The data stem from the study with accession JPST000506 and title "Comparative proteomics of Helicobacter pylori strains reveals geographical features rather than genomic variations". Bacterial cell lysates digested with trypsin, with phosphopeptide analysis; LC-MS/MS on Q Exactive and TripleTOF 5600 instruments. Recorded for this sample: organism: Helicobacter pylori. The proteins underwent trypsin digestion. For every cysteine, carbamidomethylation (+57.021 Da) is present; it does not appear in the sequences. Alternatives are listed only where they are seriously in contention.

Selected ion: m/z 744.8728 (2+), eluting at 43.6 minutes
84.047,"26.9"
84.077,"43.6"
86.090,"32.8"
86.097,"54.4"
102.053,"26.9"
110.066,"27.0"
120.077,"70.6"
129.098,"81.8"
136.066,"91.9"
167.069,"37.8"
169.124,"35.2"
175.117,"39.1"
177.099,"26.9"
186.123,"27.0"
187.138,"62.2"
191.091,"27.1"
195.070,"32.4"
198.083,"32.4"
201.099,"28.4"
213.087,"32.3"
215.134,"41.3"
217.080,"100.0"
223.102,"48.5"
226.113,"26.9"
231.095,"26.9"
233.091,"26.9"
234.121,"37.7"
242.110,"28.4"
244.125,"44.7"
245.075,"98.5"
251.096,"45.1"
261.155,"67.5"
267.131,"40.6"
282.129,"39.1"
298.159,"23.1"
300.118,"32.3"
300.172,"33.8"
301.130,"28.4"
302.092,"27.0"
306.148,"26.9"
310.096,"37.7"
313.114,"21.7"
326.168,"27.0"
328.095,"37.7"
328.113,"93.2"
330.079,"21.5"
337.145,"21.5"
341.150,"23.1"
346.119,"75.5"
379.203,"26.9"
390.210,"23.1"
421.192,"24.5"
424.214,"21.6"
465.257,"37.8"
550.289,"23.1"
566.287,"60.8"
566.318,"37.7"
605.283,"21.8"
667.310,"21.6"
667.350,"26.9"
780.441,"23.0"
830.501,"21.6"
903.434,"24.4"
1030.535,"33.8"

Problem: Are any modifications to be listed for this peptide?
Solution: No modification to report.

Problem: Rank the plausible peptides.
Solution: DETISYITTGFNK
Confidence: 99%

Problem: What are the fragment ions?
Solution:
261.16	y2
465.26	y4
566.29	y5
667.35	y6
780.44	y7
1030.54	y9
245.08	b2
346.12	b3
244.13	y2-NH3
390.21	y3-H2O
328.11	b3-H2O
217.08	a2
306.15	TGF internal
84.05	immonium E-H2O
86.10	immonium L/I
102.05	immonium E

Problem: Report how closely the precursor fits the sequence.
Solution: m/z (calc) = 744.8645; error = +11.2 ppm.

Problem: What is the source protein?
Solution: Sodium:calcium antiporter (BB468_04475, A0AB36S3F7, Helicobacter pylori), residues 72 to 84; it is shared, with other genes numbering 19.

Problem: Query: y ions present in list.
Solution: y2, y4, y5, y6, y7 and y9.

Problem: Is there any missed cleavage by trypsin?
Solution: Zero missed sites.